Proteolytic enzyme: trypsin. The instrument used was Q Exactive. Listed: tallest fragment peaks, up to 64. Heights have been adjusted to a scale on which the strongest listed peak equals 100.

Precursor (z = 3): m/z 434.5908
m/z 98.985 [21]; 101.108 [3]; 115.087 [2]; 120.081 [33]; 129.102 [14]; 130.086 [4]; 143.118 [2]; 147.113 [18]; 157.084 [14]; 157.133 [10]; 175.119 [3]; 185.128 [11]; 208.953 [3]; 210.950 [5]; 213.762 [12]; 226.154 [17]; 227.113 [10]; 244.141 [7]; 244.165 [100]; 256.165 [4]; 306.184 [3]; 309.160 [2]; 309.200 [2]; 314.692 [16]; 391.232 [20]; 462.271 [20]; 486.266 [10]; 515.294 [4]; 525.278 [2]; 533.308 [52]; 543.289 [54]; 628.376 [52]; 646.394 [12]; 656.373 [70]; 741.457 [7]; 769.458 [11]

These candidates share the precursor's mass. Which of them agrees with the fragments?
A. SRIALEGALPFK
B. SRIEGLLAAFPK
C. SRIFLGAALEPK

Best fit: B
Matched b and y ions per candidate: 3 for A, 11 for B and 5 for C.

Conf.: 99%
Identified fragments: 101.108 immonium K; 120.081 immonium F; 129.102 y(1)-H2O; 130.086 y(1)-NH3; 147.113 y(1); 157.133 internal LA-CO; 185.128 internal LA; 226.154 y(2)-H2O; 227.113 b(2)-NH3; 244.141 b(2); 244.165 y(2); 256.165 internal LAA; 391.232 y(3); 462.271 y(4); 486.266 b(4); 515.294 a(5); 525.278 b(5)-H2O; 533.308 y(5); 543.289 b(5); 628.376 a(6); 646.394 y(6); 656.373 b(6); 741.457 a(7); 769.458 b(7)